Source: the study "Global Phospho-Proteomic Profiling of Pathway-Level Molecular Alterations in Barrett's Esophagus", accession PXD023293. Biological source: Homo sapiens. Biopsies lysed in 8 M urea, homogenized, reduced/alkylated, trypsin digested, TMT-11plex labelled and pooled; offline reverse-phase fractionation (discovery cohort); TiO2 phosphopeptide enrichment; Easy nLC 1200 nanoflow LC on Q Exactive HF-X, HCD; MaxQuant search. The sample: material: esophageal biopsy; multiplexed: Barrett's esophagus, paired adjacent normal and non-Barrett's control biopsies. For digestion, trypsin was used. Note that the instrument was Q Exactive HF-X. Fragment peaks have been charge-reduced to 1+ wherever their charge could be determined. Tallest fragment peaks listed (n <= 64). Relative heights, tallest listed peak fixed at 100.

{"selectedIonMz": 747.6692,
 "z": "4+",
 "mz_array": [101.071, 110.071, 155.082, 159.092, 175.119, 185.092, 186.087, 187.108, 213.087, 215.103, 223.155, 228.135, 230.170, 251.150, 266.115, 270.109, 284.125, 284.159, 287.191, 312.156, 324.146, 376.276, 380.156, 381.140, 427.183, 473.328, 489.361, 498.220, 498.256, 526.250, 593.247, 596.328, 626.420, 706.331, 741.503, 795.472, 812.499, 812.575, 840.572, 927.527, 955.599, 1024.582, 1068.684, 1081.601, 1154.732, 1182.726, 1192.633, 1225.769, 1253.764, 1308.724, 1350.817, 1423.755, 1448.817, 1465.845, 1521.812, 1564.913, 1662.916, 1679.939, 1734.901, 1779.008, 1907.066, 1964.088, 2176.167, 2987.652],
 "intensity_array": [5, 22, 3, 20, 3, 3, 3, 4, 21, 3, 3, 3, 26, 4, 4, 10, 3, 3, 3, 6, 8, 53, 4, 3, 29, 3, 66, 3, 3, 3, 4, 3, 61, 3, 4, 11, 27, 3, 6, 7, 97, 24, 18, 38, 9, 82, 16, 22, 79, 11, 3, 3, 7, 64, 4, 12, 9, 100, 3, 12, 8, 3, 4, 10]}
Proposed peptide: [TMT6plex]-GPK[TMT6plex]VDINAPDVDVQGPDWHLK[TMT6plex] (confident)
Formula: C127[13C]12H218N31[15N]3O38
Calculated monoisotopic mass: 2986.6485 Da
Mass error: -0.3 ppm
Bond coverage: 19 of 20
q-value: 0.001
Source protein: Neuroblast differentiation-associated protein AHNAK (AHNAK, Q09666)
Order not shown by the fragments: P2-K3
Peak annotations: y1 = 376.276 | y2 = 489.361 | y3 = 626.420 | y4 = 812.499 | y5 = 927.527 | y6 = 1024.582 | y7 = 1081.601 | y9 = 1308.724 | y10 = 1423.755 | y13 = 1734.901 | b1 = 287.191 | b3 = 741.503 | b4 = 840.572 | b5 = 955.599 | b6 = 1068.684 | b7 = 1182.726 | b8 = 1253.764 | b9 = 1350.817 | b10 = 1465.845 | b11 = 1564.913 | b12 = 1679.939 | b13 = 1779.008 | b14 = 1907.066 | b15 = 1964.088 | b17 = 2176.167 | y4-NH3 = 795.472 | y8-NH3 = 1192.633 | y8-H2O^2+ = 596.328 | b10-NH3 = 1448.817 | b12-NH3 = 1662.916 | a4 = 812.575 | a7 = 1154.732 | a8 = 1225.769 | precursor = 2987.652 | int GP = 155.082 | int PD-CO = 185.092 | int NA = 186.087 | int VD-CO = 187.108 | int PD = 213.087 | int VD = 215.103 | int HL-CO = 223.155 | int IN = 228.135 | int HL = 251.150 | int GPD = 270.109 | int APD = 284.125 | int PDV = 312.156 | int WH = 324.146 | int PDVD = 427.183 | int PDVDV = 526.250 | immonium Q = 101.071 | immonium H = 110.071 | immonium W = 159.092 | whole tag = 230.170